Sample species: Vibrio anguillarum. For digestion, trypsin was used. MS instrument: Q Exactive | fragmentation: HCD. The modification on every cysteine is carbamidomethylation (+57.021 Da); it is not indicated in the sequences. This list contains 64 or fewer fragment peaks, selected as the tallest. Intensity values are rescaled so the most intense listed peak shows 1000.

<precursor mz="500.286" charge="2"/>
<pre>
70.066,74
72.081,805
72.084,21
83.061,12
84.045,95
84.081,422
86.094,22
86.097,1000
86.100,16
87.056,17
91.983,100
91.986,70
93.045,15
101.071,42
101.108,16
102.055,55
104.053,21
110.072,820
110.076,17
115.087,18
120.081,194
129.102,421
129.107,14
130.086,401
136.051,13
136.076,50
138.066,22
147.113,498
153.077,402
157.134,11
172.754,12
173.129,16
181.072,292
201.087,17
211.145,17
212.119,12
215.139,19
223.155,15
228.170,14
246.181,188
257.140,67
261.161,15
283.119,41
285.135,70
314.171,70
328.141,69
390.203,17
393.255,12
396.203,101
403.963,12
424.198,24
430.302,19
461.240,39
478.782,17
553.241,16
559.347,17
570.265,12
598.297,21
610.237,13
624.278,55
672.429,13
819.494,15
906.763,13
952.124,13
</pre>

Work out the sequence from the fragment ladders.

With a charge of 2+, the precursor at m/z 500.286 amounts to 998.557 Da as a neutral molecule.

The y ladder begins at 19.018 (water plus a proton) and is read from the C-terminus:
y1 147.113: +128.095 = K
y2 246.181: +99.068 = V
y4 430.302: +184.121 = perhaps A + L/I (order unknown)
y5 559.347: +129.045 = E
y6 672.429: +113.082 = L/I
y7 819.494: +147.065 = F
From the last y ion to the whole peptide (MH+): 180.07 = H with the terminal +43.01

Here is the b series, read from the N-terminus and starting from a proton (1.007):
b1 181.072: +180.065 = H with the terminal +43.01
b2 328.141: +147.069 = F
b4 570.265: +242.124 = perhaps E + L/I, or K + N (order unknown)

The steps fix (carb)-HFLE[184.121 Da]VK, where a mass stands for residues that they leave open. Read L as L or I.

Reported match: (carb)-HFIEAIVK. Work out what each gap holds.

AI accounts for the 184.121 gap (calc. 184.121).
Calculated mass 998.555 Da; observed 998.557 Da.

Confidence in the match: strong
Fragment assignments:
ion	m/z
y_1	147.113
y_2	246.181
y_4	430.302
y_5	559.347
y_6	672.429
y_7	819.494
b_1	181.072
b_2	328.141
b_4	570.265
y_1-18	129.102
y_1-17	130.086
y_2-18	228.170
a_1	153.077
int(EA)	201.087
int(FI)	261.161
int(IEA)	314.171
int(FIE)	390.203
int(FIEA)	461.240
immonium V	72.081
immonium E-18	84.045
immonium K-17	84.081
immonium L/I	86.097
immonium K	101.108
immonium E	102.055
immonium H	110.072
immonium F	120.081